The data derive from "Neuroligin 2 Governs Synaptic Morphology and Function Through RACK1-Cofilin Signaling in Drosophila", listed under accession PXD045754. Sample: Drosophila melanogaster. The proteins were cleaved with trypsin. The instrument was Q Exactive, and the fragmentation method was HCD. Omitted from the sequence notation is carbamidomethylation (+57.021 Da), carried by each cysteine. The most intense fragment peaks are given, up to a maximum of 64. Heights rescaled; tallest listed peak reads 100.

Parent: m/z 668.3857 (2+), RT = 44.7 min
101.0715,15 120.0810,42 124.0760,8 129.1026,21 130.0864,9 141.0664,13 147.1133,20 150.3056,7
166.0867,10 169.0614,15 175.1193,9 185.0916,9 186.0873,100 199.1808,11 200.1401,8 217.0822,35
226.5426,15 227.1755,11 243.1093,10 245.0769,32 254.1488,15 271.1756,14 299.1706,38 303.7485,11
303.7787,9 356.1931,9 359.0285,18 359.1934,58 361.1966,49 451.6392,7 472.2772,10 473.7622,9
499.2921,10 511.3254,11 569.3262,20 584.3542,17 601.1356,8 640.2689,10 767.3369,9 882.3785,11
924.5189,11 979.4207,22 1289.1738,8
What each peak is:
m/z 186.0873: b2
m/z 359.1934: y3
m/z 299.1706: b3
m/z 129.1026: y1-H2O
m/z 147.1133: y1
m/z 569.3262: y5
m/z 101.0715: Imm-Q
m/z 169.0614: b2-NH3
m/z 271.1756: a3
m/z 924.5189: y9
m/z 243.1093: internal GGQ
m/z 472.2772: y4
m/z 130.0864: y1-NH3
m/z 356.1931: internal LGGQ
Top hit: ANIILGGQPLPDK
Reliability: near certain, 99%
Other possibilities: none found
Modifications: none
Chemical formula: C60H102N16O18
Intensity explained: 45%
Cleavages seen: 7 of 12
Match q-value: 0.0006
Species: Drosophila melanogaster
Residues whose order the peaks leave open: A1-N2, L5-Q8, P11-D12